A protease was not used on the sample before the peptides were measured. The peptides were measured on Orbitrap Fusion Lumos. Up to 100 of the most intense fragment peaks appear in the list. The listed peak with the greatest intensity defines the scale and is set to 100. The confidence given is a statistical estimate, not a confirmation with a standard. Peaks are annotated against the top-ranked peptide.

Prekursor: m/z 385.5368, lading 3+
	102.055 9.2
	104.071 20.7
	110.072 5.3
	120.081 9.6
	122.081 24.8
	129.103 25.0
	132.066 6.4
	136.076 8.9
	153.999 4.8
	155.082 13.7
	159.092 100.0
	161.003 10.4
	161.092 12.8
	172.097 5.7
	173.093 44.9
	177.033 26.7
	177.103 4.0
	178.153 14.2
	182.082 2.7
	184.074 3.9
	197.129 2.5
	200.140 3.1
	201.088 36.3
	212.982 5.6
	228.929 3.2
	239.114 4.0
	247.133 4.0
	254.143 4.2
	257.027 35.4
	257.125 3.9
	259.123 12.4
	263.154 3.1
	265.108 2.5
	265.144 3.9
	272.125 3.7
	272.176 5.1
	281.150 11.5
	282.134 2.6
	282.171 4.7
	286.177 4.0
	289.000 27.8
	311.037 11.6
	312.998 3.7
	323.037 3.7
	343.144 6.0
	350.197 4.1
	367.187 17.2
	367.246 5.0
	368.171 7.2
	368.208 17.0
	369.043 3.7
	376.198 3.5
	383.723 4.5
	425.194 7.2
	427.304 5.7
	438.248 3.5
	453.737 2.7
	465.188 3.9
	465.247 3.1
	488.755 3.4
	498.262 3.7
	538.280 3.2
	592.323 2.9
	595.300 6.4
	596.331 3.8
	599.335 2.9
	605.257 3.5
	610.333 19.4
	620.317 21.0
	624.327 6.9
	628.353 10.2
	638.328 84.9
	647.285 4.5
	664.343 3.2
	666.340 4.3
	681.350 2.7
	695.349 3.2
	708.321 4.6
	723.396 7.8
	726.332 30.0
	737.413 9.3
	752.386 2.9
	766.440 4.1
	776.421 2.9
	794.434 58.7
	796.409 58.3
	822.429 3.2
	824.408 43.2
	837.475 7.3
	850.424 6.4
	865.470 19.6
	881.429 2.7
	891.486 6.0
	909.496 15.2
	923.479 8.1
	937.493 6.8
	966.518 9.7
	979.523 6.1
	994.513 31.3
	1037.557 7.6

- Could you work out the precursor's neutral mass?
  The value is 1153.589 Da, the product of (m/z − 1.00728) and 3.

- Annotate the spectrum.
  {"y2 +AA": 161.092, "b2 +AE": 201.088, "b3 +A": 272.125, "b6 +KTH": 638.328, "b7 +W": 824.408, "b8 +L": 937.493, "b9 +G": 994.513, "y8-H2O": 865.470, "b6-H2O": 620.317, "b9-H2O++": 488.755, "a2": 173.093, "a6": 610.333, "a7": 796.409, "a8": 909.496, "a9": 966.518, "int. THW": 425.194, "int. AKTH": 438.248, "int. THWL": 538.280, "Imm-E": 102.055, "Imm-H": 110.072, "Imm-W": 159.092}

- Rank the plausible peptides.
  1) AEAKTHWLGAA, probability 0.98

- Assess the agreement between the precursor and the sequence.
  The theoretical m/z is 385.5366, which gives an error of +0.5 ppm.

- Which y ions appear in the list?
  y2.

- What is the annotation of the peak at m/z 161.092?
  The ion at m/z 161.092 is y2, corresponding to the last 2 residues (AA), charge 1+.

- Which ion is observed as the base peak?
  That peak, m/z 159.092, is Imm-W: the immonium ion of tryptophan.